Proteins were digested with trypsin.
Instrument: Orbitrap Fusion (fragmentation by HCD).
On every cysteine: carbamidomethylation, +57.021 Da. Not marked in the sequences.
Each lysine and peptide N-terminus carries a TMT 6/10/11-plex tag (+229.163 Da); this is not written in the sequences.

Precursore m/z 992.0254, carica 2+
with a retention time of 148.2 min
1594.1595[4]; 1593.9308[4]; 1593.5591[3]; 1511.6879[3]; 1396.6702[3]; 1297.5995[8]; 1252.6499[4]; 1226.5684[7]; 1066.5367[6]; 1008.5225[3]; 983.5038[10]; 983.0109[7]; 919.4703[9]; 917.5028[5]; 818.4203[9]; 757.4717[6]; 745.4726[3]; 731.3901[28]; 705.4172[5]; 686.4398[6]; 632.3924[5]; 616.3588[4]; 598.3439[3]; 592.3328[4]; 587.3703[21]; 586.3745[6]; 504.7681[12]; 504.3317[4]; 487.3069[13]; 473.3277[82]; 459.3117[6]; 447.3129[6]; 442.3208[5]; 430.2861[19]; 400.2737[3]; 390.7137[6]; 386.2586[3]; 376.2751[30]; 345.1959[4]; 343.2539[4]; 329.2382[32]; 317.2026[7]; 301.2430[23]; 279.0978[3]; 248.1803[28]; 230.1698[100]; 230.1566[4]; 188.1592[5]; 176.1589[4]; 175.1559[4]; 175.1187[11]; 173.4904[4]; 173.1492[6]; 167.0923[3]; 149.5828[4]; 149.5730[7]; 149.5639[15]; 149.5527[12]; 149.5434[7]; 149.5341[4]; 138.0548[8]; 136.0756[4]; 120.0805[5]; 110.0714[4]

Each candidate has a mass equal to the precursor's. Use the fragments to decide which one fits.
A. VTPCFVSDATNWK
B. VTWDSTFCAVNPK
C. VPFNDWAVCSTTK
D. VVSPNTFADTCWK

B. Count the b and y ions that match: 3 for A, 17 for B, 2 for C and 2 for D.

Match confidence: 99%
Explained peaks: 120.0805 imm(F) | 230.1698 intact tag | 301.2430 a1 | 329.2382 b1 | 376.2751 y1 | 430.2861 b2 | 473.3277 y2 | 587.3703 y3 | 616.3588 b3 | 686.4398 y4 | 731.3901 b4 | 757.4717 y5 | 818.4203 b5 | 917.5028 y6 | 919.4703 b6 | 983.0109 precursor-H2O++ | 983.5038 precursor-NH3++ | 1066.5367 b7 | 1226.5684 b8 | 1252.6499 y9 | 1297.5995 b9 | 1396.6702 b10